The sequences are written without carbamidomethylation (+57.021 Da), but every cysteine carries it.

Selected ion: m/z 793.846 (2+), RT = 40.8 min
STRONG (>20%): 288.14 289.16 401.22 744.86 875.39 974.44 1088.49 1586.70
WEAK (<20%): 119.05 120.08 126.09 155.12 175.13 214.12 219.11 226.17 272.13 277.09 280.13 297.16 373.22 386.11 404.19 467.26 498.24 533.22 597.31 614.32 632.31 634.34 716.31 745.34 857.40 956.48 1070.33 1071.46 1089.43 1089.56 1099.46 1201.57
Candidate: FAS[+79.9663]INVENVEDNR
Certainty: secure
Not ruled out: nothing close
Formula: C63H100N19O27P
Calculated monoisotopic mass: 1585.6774 Da
Intensity explained: 62%
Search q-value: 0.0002
Observed mass: 1585.677 Da
Stretches of unproven order: F1-A2, E7-N8, N12-R13
Peak annotations: 120.08 = immonium F, 214.12 = int. NV, 219.11 = b2+, 272.13 = y2-NH3+, 288.14 = b3-H3PO4+, 289.16 = y2+, 386.11 = b3+, 401.22 = b4-H3PO4+, 404.19 = y3+, 533.22 = y4+, 614.32 = b6-H3PO4+, 632.31 = y5+, 744.86 = precursor-H3PO4++, 857.40 = b8-H3PO4+, 875.39 = y7+, 956.48 = b9-H3PO4+, 974.44 = y8+, 1071.46 = y9-NH3+, 1088.49 = y9+, 1201.57 = y10+

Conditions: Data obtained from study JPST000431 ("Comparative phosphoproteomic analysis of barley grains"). Proteins were digested with trypsin. Run on TripleTOF 5600.